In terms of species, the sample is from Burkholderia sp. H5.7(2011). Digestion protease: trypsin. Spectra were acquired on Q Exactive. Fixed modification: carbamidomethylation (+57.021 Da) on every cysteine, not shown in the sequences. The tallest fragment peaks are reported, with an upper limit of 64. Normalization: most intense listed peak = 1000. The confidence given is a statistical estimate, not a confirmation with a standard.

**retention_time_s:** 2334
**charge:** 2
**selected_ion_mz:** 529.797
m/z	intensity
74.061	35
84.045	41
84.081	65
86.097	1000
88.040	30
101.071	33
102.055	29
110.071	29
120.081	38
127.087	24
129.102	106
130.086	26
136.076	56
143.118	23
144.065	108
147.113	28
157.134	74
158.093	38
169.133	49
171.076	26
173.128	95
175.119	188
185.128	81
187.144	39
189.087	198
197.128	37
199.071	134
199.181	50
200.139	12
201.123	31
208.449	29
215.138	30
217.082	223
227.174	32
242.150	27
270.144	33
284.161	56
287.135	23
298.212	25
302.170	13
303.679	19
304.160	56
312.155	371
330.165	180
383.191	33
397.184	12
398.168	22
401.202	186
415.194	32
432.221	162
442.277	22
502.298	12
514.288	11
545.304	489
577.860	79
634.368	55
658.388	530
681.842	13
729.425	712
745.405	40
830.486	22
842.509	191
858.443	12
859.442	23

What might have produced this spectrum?
DTLAILQER 99%

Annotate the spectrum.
{"T immonium": 74.061, "E-H2O immonium": 84.045, "L/I immonium": 86.097, "a1+": 88.040, "Q immonium": 101.071, "E immonium": 102.055, "int LA-CO": 157.134, "y1-NH3+": 158.093, "y1+": 175.119, "int LA": 185.128, "int TL-CO": 187.144, "a2+": 189.087, "int TL-H2O": 197.128, "b2-H2O+": 199.071, "int IL-CO": 199.181, "int TL": 215.138, "b2+": 217.082, "int IL": 227.174, "int LQ": 242.150, "y2-NH3+": 287.135, "int LAI": 298.212, "a3+": 302.170, "y2+": 304.160, "b3-H2O+": 312.155, "b3+": 330.165, "b4-H2O+": 383.191, "b4+": 401.202, "y3-NH3+": 415.194, "y3+": 432.221, "b5+": 514.288, "y4+": 545.304, "y5+": 658.388, "y6+": 729.425, "y7+": 842.509}

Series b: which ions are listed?
b2, b3, b4 and b5.

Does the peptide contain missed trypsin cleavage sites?
Missed cleavages: none.

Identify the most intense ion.
m/z 86.097: L/I immonium, the immonium ion of leucine or isoleucine.

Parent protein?
NADP-dependent malic enzyme (DPR02_23900, A0AAQ0F9G9, Burkholderia cepacia), residues 658 to 666 (shared; other genes: 12).